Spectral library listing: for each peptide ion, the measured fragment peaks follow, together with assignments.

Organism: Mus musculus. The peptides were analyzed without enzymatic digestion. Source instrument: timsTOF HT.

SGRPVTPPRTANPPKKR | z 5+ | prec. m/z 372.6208
197.098 19
231.038 40
233.150 27
255.677 28
257.197 20
268.149 31
301.160 44 b3+
303.211 46 y2+
309.189 30
323.206 50 PPK internal
324.200 28
330.975 19
335.146 23
337.142 30
341.722 22
352.174 77
369.269 20
381.184 24 b4-NH3+
382.257 43
390.482 42
408.241 27
427.241 24
431.306 57 y3+
433.231 27
469.291 44
473.267 26
490.636 42
497.283 22 b5+
503.306 25
511.338 54 y4-NH3+
511.974 46
512.296 31
512.303 39
521.316 28
521.323 23
523.290 32
525.326 21 y9-H2O++
525.810 49 y9-NH3++
528.360 90 y4+
530.354 24
536.789 24
538.303 30
541.292 40
545.806 20
546.802 28
560.320 21
560.830 21
564.086 20
565.315 30
574.323 100
574.344 48 y10-NH3++
574.352 27
580.315 23 b6-H2O+
582.854 49 y10++
625.415 27 y5+
631.372 26 y11++
632.377 78
637.360 27
638.329 23
649.329 21
683.400 23
687.336 23
722.451 21
748.445 21
Confidence in the match: almost certain, 99%

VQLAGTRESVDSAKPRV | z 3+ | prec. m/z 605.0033
211.103 4
228.138 4 b2+
285.689 4 y5++
323.207 3 b3-H2O+
329.205 4 y6++
341.218 5 b3+
371.239 10 y3+
387.722 5
423.224 4
523.287 4
527.287 3
529.303 5
557.829 3
565.968 5
565.981 17
566.630 4
566.971 6
570.785 4
572.315 4
572.634 4
572.651 17
582.000 7
583.645 4
593.986 5
621.812 3
628.336 5
637.310 4
656.850 4
657.403 5 y6+
660.846 5
687.868 5
688.888 4
701.378 17 y13++
702.372 7
728.892 3
736.882 3
736.894 48 y14++
736.904 4
737.412 4
737.909 5
743.907 7
744.407 7
761.910 4 b15-NH3++
764.202 4
772.434 6 y7+
785.422 9
793.436 100 y15++
793.455 5
793.858 3
793.959 8
795.172 3
831.927 4
833.005 7
834.932 5
848.946 12 y16-NH3++
857.468 23 y16++
857.990 3
859.432 6
861.324 17
861.714 5
894.995 8
925.937 6
926.340 6
943.442 5
Confidence in the match: almost certain, 99%

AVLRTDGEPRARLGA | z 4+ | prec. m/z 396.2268
241.126 6
253.164 19
283.691 6
326.696 14
335.209 30
362.217 14 y7-NH3++
370.729 100 y7++
393.558 6
416.261 7 y4+
418.580 10
428.748 6
433.576 6 y12+++
445.595 7
447.582 11
447.596 6
448.250 14
463.763 21 y9++
463.777 6
464.275 14
471.263 28 y13+++
471.276 11
471.598 38 y13+++ 13C
474.594 5
480.607 8
486.268 31 LRTD internal
487.294 28 y5+
491.268 6
504.289 27 y14+++
505.626 10
525.278 6
531.255 7
536.284 11
542.299 7
543.286 10
546.801 7
548.311 8
549.366 13
568.312 8
568.804 6
571.792 8 y11++
571.809 7
577.351 6
584.359 7
585.333 8
605.336 7
610.838 6
610.850 7
611.344 13
615.850 5
620.342 5
626.372 12 y6-NH3+
632.825 12
641.338 7 y12-NH3++
642.354 8
644.334 22
653.352 6 b12-NH3++
660.386 8
661.376 7
672.335 28
697.880 18 y13-NH3++
698.430 5
723.427 17 y7-NH3+
743.407 19
771.402 34
Confidence in the match: almost certain, 99%